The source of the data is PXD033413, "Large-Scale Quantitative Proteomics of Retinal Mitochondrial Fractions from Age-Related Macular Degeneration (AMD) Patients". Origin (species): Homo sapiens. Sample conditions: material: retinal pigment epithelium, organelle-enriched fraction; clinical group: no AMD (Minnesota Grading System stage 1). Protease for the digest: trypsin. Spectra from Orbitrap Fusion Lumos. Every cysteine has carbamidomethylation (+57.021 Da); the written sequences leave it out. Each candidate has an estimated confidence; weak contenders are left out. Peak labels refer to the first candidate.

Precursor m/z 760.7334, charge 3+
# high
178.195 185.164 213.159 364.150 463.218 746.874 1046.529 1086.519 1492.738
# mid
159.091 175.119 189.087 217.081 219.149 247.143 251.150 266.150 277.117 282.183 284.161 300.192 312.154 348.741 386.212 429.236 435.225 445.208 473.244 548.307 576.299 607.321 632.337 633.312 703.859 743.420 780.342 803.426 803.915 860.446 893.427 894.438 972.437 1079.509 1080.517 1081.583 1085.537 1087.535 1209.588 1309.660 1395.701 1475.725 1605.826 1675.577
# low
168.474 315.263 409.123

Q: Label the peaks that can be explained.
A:
632.337  y5
860.446  y7
1046.529  y8
1209.588  y9
1395.701  y11
1492.738  y12
746.874  y12 2+
1605.826  y13
803.426  y13 2+
213.159  b2
300.192  b3
429.236  b4
576.299  b5
1475.725  y12-NH3
282.183  b3-H2O
185.164  a2
548.307  a5
189.087  internal-SE-CO
217.081  internal-SE
219.149  internal-FV-CO
247.143  internal-FV
266.150  internal-PSV-H2O
277.117  internal-EF
284.161  internal-PSV
364.150  internal-SEF
463.218  internal-SEFV
159.091  imm. W

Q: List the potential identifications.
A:
1) VISEFVIPSVYWVEDQNKK - 0.99

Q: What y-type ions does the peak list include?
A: y5, y7, y8, y9, y11, y12 and y13.

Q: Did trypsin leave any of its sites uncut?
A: Count: 1. Location: after K18.

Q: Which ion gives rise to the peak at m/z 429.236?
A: The ion b4 accounts for m/z 429.236: the first 4 residues (VISE), charge 1+.